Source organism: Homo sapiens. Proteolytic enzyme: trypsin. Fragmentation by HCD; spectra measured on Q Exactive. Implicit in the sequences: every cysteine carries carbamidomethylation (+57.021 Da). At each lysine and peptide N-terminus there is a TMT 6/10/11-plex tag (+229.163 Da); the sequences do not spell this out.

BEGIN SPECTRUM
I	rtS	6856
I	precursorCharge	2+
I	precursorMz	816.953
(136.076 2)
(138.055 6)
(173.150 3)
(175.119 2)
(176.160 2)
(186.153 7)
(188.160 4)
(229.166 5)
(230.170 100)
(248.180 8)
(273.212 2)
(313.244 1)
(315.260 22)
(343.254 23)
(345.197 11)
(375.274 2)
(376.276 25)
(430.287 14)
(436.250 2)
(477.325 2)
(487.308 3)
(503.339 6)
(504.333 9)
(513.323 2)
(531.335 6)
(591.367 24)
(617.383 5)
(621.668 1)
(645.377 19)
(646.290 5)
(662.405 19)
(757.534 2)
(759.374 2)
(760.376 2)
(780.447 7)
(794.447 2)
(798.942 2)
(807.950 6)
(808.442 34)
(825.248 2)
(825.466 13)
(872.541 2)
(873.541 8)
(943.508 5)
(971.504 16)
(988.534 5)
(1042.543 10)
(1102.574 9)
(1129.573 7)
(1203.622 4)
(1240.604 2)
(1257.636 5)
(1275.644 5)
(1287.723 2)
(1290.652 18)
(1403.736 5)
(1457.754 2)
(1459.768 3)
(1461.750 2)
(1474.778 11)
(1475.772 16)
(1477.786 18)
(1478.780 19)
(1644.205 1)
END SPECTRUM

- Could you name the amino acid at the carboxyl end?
  Lysine, K.

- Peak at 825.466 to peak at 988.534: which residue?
  Difference 163.068, in line with tyrosine (Y) (residue mass 163.063).

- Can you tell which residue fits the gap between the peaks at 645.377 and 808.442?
  A difference of 163.065 is observed; it matches tyrosine (Y), residue mass 163.063.

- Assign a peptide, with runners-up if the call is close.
  ISTNYYASQK - very strong, 99%

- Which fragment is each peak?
  376.276 is y1+ | 504.333 is y2+ | 591.367 is y3+ | 662.405 is y4+ | 825.466 is y5+ | 988.534 is y6+ | 1102.574 is y7+ | 1203.622 is y8+ | 1290.652 is y9+ | 343.254 is b1+ | 430.287 is b2+ | 531.335 is b3+ | 645.377 is b4+ | 808.442 is b5+ | 971.504 is b6+ | 1042.543 is b7+ | 1129.573 is b8+ | 1257.636 is b9+ | 487.308 is y2-NH3+ | 513.323 is b3-H2O+ | 1240.604 is b9-NH3+ | 315.260 is a1+ | 503.339 is a3+ | 617.383 is a4+ | 780.447 is a5+ | 943.508 is a6+ | 807.950 is precursor-H2O++ | 136.076 is immonium Y | 230.170 is intact tag

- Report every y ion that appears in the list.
  y1, y2, y3, y4, y5, y6, y7, y8 and y9.

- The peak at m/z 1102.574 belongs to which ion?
  That peak, m/z 1102.574, is y7+: the last 7 residues (NYYASQK), charge 1+.

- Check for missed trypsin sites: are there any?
  None were missed.

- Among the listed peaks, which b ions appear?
  b1, b2, b3, b4, b5, b6, b7, b8 and b9.